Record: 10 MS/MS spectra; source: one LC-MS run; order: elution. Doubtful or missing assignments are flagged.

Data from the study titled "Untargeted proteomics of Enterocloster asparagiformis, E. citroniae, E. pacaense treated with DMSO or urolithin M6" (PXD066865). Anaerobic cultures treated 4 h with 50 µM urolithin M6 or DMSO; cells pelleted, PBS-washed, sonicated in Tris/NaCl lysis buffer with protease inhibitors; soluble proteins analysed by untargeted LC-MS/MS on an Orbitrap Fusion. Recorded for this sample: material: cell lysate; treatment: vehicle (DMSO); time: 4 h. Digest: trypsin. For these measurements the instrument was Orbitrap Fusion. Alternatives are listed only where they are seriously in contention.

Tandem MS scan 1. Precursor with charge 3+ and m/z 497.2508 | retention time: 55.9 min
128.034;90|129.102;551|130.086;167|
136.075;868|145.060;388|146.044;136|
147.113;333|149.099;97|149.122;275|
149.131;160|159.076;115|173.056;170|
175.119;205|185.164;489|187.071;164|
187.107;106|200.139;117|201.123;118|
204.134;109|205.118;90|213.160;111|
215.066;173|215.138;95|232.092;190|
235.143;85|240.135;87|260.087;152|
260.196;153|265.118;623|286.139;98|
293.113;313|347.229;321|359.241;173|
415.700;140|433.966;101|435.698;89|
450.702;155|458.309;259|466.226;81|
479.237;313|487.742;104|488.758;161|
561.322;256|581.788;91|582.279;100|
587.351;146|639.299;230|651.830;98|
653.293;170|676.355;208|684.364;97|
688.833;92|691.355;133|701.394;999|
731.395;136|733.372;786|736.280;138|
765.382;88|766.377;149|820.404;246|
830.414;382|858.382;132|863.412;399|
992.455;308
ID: IVDGLEGDEK[Carboxymethyl]TGAK (likely)
Neutral mass: 1488.731 Da
Ions assigned:
m/z 129.102: y1-H2O
m/z 185.164: a2
m/z 863.412: y8
m/z 147.113: y1
m/z 992.455: y9
m/z 639.299: y12 2+
m/z 130.086: y1-NH3
m/z 691.355: y6
m/z 201.123: y2-NH3
m/z 200.139: y2-H2O
m/z 213.160: b2
m/z 684.364: b7
m/z 688.833: y13 2+
m/z 581.788: y11 2+

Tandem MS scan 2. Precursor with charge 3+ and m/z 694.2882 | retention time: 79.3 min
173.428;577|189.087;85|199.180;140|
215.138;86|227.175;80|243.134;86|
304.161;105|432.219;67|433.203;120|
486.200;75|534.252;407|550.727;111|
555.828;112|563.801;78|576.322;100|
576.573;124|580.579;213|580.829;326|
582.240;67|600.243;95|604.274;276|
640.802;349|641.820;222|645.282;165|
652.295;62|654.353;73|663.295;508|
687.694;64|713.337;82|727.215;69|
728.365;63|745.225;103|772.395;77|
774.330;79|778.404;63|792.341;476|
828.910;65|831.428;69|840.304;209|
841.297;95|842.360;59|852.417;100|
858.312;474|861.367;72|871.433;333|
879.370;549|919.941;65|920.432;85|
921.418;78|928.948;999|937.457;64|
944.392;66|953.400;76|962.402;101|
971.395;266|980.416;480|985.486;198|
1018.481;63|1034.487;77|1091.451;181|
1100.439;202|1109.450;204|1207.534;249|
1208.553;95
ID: C[+58.0055]PHC[+58.0055]TSLLETSEETERE selected as M+1 (very likely)
Neutral mass: 2079.843 Da (M+1 peak)
Ions assigned:
m/z 879.370: y7
m/z 663.295: y5
m/z 980.416: y8
m/z 792.341: y6
m/z 858.312: b7
m/z 534.252: y4
m/z 971.395: b8
m/z 840.304: b7-H2O
m/z 1109.450: y9
m/z 1100.439: b9
m/z 1091.451: y9-H2O
m/z 645.282: y5-H2O
m/z 199.180: int(LL-CO)
m/z 433.203: y3
m/z 550.727: b9 2+
m/z 304.161: y2
m/z 745.225: b6
m/z 962.402: y8-H2O
m/z 243.134: int(LE)
m/z 215.138: int(LE-CO)
m/z 189.087: int(TS)
m/z 227.175: int(LL)
m/z 774.330: y6-H2O
m/z 486.200: b8 2+
m/z 727.215: b6-H2O

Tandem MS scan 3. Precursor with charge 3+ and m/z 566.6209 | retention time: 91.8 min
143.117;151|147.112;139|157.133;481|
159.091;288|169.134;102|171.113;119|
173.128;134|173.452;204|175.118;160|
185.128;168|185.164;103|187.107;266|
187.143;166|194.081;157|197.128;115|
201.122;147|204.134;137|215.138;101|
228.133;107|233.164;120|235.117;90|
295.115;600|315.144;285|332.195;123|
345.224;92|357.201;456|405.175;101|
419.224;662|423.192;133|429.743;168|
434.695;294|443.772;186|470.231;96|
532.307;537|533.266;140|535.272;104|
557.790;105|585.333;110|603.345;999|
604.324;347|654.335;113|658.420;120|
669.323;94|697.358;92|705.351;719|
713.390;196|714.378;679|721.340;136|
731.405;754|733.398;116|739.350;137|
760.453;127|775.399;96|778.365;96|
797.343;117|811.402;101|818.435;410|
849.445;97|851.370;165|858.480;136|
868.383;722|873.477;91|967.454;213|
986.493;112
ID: YNK[Carboxymethyl]GFEAVQALSQGK (likely)
Neutral mass: 1696.841 Da
Ions assigned:
m/z 603.345: y6
m/z 731.405: y7
m/z 868.383: b7
m/z 714.378: y7-NH3
m/z 419.224: y4
m/z 532.307: y5
m/z 157.133: int(AL-CO)
m/z 357.201: y7-H2O 2+
m/z 434.695: b7 2+
m/z 187.107: y2-NH3
m/z 967.454: b8
m/z 713.390: y7-H2O
m/z 185.128: int(AL)
m/z 143.117: int(AV-CO)
m/z 201.122: int(LS)
m/z 147.112: y1
m/z 739.350: b13-NH3 2+
m/z 204.134: y2
m/z 173.128: int(LS-CO)
m/z 332.195: y3
m/z 171.113: int(AV)
m/z 797.343: b6
m/z 585.333: y6-H2O
m/z 228.133: int(VQ)
m/z 405.175: int(GFEA)

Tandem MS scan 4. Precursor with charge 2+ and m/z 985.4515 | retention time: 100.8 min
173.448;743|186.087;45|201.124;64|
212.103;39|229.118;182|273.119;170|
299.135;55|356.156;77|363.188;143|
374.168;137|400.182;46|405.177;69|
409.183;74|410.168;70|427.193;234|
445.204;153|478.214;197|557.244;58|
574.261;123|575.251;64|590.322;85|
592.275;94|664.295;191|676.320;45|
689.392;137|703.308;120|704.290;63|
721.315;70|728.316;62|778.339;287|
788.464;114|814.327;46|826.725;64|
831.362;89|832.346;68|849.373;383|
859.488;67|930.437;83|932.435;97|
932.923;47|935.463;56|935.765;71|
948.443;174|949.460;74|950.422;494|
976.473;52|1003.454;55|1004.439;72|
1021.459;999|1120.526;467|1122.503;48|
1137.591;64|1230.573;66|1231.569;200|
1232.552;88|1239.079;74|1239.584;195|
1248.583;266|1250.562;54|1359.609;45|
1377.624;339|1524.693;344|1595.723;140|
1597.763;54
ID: SGQTAFEQVATANWDSEK selected as M+1 (near certain)
Elemental formula: C84H125N23O32; Matched intensity: 71%; Bonds covered: 13 of 17; Neutral mass: 1968.888 Da (M+1 peak)
Ions assigned:
m/z 1021.459: y9
m/z 950.422: y8
m/z 1120.526: b11
m/z 849.373: b8
m/z 1524.693: y13
m/z 1377.624: y12
m/z 778.339: y6
m/z 1248.583: y11
m/z 427.193: b5-H2O
m/z 1231.569: y11-NH3
m/z 478.214: y4
m/z 664.295: y5
m/z 948.443: b9
m/z 273.119: b3
m/z 445.204: b5
m/z 363.188: y3
m/z 1595.723: y14
m/z 374.168: b4
m/z 574.261: b6-H2O
m/z 703.308: b7-H2O
m/z 932.435: y17-H2O 2+
m/z 592.275: b6
m/z 831.362: b8-H2O
m/z 930.437: b9-H2O
m/z 356.156: b4-H2O
m/z 1004.439: y9-NH3
m/z 721.315: b7
m/z 405.177: int(FEQ)
m/z 832.346: b8-NH3
m/z 1230.573: y11-H2O
m/z 575.251: b6-NH3
m/z 704.290: b7-NH3
m/z 1003.454: y9-H2O
m/z 932.923: y17-NH3 2+
m/z 1359.609: y12-H2O
m/z 186.087: int(GQ)

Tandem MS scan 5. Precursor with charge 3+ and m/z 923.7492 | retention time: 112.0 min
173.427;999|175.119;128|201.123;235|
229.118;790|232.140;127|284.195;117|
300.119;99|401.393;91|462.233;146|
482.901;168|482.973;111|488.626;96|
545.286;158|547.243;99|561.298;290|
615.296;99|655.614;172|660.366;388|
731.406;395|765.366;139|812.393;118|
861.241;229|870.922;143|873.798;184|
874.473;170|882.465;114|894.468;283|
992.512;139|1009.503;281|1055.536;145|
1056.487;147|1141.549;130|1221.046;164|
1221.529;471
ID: VEVPDSWKNC[+58.0055]EDEGLDYAVVTEGR selected as M+1 (likely); alternatively VEVPDSWKN[+0.9840]C[+58.0055]EDEGLDYAVVTEGR (long shot)
Neutral mass: 2768.226 Da (M+1 peak)
Ions assigned, taking the likeliest candidate:
m/z 229.118: b2
m/z 731.406: y7
m/z 660.366: y6
m/z 561.298: y5
m/z 894.468: y8
m/z 1009.503: y9
m/z 201.123: a2
m/z 1221.046: y21 2+
m/z 462.233: y4
m/z 175.119: y1
m/z 232.140: y2
m/z 300.119: int(PDS)

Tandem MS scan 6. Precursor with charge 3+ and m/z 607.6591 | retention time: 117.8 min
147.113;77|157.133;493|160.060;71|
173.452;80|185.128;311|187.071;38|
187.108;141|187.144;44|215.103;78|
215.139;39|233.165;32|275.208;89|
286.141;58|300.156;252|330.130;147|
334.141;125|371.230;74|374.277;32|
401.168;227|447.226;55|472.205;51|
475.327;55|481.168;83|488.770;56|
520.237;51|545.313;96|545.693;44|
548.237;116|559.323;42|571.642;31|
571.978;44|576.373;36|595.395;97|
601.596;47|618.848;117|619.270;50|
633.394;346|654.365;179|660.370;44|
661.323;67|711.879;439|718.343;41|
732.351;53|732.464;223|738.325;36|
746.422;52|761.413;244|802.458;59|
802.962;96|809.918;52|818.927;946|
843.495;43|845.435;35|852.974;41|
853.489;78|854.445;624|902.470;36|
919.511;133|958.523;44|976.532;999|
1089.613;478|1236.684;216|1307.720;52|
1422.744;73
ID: unidentified
Neutral mass: 1819.955 Da

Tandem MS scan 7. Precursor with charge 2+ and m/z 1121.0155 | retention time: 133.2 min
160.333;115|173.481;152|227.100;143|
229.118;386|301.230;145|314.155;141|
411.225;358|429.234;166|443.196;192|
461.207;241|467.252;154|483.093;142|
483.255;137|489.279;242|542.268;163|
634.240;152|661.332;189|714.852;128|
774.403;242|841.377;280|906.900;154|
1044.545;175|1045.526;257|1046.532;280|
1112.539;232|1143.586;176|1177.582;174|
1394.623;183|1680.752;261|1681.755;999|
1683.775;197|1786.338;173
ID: VEVTMPEDYMGDVIGDINSR selected as M+1 (very likely)
Elemental formula: C94H150N24O35S2; Matched intensity: 53%; Bonds covered: 7 of 19; Neutral mass: 2240.016 Da (M+1 peak)
Ions assigned:
m/z 1681.755: y15 iso1
m/z 229.118: b2
m/z 411.225: b4-H2O
m/z 1046.532: y10 iso1
m/z 1680.752: y15
m/z 1045.526: y10
m/z 489.279: y4
m/z 774.403: y7
m/z 461.207: int(EVTM)
m/z 661.332: y6
m/z 429.234: b4
m/z 542.268: b5-H2O

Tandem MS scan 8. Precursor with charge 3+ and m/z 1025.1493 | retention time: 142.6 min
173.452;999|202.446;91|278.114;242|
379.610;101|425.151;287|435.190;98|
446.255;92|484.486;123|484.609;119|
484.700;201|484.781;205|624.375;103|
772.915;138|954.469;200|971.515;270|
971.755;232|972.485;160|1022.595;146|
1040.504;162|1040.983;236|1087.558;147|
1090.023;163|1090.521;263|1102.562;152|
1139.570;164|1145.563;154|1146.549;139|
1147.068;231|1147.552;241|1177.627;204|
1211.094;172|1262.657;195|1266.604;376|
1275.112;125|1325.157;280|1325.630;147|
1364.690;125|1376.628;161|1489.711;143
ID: YNM[+15.9949]VQELVDGGTFLLNC[+58.0055]PWDKEGLEK selected as M+1 (very likely)
Neutral mass: 3072.426 Da (M+1 peak)
Ions assigned:
m/z 1266.604: y22-NH3 2+
m/z 425.151: b3
m/z 1090.521: y19 2+ iso1
m/z 278.114: b2
m/z 954.469: y16 2+
m/z 1211.094: y21 2+
m/z 1090.023: y19 2+
m/z 1040.504: y18 2+
m/z 1376.628: y11
m/z 1489.711: y12
m/z 1146.549: y20 2+
m/z 1275.112: y22 2+
m/z 446.255: y4

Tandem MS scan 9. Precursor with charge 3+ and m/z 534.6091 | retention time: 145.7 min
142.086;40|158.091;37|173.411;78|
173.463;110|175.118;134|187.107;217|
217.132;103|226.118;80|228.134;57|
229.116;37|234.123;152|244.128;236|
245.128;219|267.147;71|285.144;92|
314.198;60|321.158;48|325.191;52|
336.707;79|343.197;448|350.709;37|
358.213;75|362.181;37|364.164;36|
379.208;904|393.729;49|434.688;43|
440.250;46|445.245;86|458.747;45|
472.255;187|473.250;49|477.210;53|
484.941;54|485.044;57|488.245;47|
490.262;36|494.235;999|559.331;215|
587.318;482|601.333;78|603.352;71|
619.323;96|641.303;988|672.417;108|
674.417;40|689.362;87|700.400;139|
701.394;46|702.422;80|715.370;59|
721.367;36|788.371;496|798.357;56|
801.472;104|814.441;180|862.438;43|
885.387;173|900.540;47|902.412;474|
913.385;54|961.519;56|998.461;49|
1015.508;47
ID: GK[Carboxymethyl]VPFINFFDGFR (likely)
Neutral mass: 1600.805 Da
Ions assigned:
m/z 494.235: y4
m/z 641.303: y5
m/z 379.208: y3
m/z 788.371: y6
m/z 587.318: b5
m/z 902.412: y7
m/z 343.197: b3
m/z 244.128: b2
m/z 245.128: int(PF)
m/z 472.255: b8-H2O 2+
m/z 814.441: b7
m/z 885.387: y7-NH3
m/z 700.400: b6
m/z 175.118: y1
m/z 217.132: int(PF-CO)
m/z 619.323: int(PFINF)
m/z 226.118: b2-H2O
m/z 358.213: int(PFI)
m/z 228.134: int(IN)
m/z 961.519: b8
m/z 477.210: y4-NH3
m/z 325.191: b3-H2O
m/z 998.461: y8-NH3
m/z 321.158: y5 2+
m/z 1015.508: y8
m/z 440.250: b4
m/z 362.181: y3-NH3
m/z 350.709: b6 2+
m/z 158.091: y1-NH3

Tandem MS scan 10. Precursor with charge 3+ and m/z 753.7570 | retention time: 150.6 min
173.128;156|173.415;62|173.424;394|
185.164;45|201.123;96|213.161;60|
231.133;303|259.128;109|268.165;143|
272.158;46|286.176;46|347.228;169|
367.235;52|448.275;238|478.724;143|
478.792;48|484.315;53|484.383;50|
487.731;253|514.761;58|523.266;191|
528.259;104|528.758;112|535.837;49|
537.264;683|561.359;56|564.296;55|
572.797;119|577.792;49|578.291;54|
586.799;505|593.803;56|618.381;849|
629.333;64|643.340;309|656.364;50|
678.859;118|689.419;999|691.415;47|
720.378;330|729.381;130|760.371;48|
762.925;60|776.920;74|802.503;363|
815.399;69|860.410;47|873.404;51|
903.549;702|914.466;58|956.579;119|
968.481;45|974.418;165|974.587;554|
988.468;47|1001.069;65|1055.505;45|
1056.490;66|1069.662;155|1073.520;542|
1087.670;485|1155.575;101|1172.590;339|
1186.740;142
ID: SLGSNNK[Carboxymethyl]TNVVLATLAGLTSLK (toss-up)
Neutral mass: 2258.249 Da
Ions assigned:
m/z 689.419: y7
m/z 618.381: y6
m/z 903.549: y9
m/z 537.264: b10 2+
m/z 974.587: y10
m/z 1073.520: b10
m/z 586.799: b11 2+
m/z 1087.670: y11
m/z 802.503: y8
m/z 1172.590: b11
m/z 720.378: b14-H2O 2+
m/z 643.340: b12 2+
m/z 487.731: b9 2+
m/z 448.275: y4
m/z 347.228: y3
m/z 173.128: a2
m/z 1069.662: y11-H2O
m/z 268.165: int(LAT-H2O)
m/z 478.724: b9-H2O 2+
m/z 1186.740: y12
m/z 729.381: b14 2+
m/z 956.579: y10-H2O
m/z 678.859: b13 2+
m/z 528.758: b10-H2O 2+ iso1
m/z 528.259: b10-H2O 2+
m/z 201.123: b2
m/z 776.920: b15-H2O 2+
m/z 1056.490: b10-NH3
m/z 213.161: int(VL)
m/z 561.359: y5
m/z 578.291: b11-NH3 2+
m/z 577.792: b11-H2O 2+
m/z 478.792: y10-H2O 2+
m/z 860.410: b8
m/z 286.176: int(LAT)
m/z 272.158: int(GLT)
m/z 1055.505: b10-H2O
m/z 185.164: int(VL-CO)